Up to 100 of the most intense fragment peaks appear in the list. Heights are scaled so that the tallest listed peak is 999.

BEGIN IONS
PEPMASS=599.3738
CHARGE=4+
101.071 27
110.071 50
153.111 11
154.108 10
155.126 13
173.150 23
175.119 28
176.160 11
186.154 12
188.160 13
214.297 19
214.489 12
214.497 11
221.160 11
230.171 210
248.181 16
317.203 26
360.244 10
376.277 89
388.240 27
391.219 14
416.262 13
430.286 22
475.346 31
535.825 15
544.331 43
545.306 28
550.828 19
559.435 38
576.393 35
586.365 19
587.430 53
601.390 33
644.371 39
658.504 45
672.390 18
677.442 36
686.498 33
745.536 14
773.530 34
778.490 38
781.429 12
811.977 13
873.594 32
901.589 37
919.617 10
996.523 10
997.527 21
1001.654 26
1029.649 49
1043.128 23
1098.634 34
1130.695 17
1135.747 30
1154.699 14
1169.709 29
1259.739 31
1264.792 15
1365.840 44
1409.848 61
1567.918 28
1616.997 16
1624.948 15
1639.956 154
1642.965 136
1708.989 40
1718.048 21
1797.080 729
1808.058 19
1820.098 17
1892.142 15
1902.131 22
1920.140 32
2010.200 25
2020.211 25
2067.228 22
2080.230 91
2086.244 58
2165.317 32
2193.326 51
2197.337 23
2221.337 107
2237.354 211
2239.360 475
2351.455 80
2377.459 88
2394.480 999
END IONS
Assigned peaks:
y_1 +K(tmt): 376.277
y_2 +V: 475.346
y_3 +T: 576.393
y_4 +T: 677.442
y_5 +T: 778.490
y_6 +K(tmt): 1135.747
y_7 +E: 1264.792
y_8 +T: 1365.840
y_11 +SQQ: 1708.989
y_12 +V: 1808.058
b_1 +(tmt)-K(tmt): 587.430
b_2 +V: 686.498
b_3 +S: 773.530
b_4 +Q: 901.589
b_5 +Q: 1029.649
b_6 +T: 1130.695
b_7 +E: 1259.739
b_8 +K(tmt): 1616.997
b_9 +T: 1718.048
b_11 +TT: 1920.140
b_11-H2O: 1902.131
a_1: 559.435
a_2: 658.504
a_3: 745.536
a_4: 873.594
a_5: 1001.654
a_11: 1892.142
precursor: 2394.480
immonium Q: 101.071
intact tag: 230.171
Leading candidate: (tmt)-K(tmt)VSQQTEK(tmt)TTTVK(tmt) (confidence 99%)
Formula: C94[13C]16H192N22[15N]4O31 | Intensity explained: 40% | Bonds covered: 12 of 12 | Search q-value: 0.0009 | Protein's organism: Homo sapiens | Observed mass: 2393.466 Da | Order not fixed by the main ion series: none

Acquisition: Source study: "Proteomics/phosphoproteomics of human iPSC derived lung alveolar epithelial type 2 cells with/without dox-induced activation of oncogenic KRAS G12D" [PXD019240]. Source organism: Homo sapiens. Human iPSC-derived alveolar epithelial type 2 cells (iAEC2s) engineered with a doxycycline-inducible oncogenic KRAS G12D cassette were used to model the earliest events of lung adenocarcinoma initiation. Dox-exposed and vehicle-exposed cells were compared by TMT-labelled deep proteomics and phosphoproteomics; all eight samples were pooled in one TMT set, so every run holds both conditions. The sample: strain: iPSC line with NKX2-1 GFP and SFTPC tdTomato reporters; material: iPSC-derived alveolar epithelial type 2 cells; genotype: doxycycline-inducible KRAS G12D in AAVS1; extract: whole proteome; tmt mix: doxycycline vs vehicle. Enzyme: trypsin. Spectrometer: Q Exactive HF-X. Charge deconvolution was applied to those fragments whose charge was readable.